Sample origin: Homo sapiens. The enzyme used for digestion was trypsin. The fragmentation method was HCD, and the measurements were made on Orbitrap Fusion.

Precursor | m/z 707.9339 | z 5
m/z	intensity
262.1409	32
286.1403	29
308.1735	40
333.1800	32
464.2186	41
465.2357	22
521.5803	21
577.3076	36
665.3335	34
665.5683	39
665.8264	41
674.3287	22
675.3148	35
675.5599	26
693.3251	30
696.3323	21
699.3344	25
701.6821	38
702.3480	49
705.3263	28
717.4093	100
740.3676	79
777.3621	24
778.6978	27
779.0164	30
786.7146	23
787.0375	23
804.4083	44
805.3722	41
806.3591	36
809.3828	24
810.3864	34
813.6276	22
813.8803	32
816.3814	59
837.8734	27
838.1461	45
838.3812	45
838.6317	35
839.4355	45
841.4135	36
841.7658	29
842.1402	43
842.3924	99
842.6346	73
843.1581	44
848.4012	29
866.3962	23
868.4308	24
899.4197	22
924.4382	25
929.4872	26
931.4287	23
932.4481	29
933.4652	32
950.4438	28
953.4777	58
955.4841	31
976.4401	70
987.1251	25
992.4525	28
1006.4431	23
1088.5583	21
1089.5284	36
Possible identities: {"GIDFKEDGNILGHKLEYNYNSHNVYIMADK, carrying a calcium ion in place of two protons (+37.947 Da) at an undetermined site": "90%"}
From protein: Green fluorescent protein (GFP, P42212)
Location: 127-156
Marked peaks: y2 = 262.1409, y3 = 333.1800, y4 = 464.2186, y5 = 577.3076, y6 = 740.3676, y7 = 839.4355, y8 = 953.4777, y14++ = 866.3962, y16++ = 1006.4431, y20+++ = 816.3814, y25+++ = 992.4525, b3 = 286.1403, b7 = 805.3722, b9 = 976.4401, b10 = 1089.5284, b20+++ = 787.0375, b25+++ = 987.1251, int LGH = 308.1735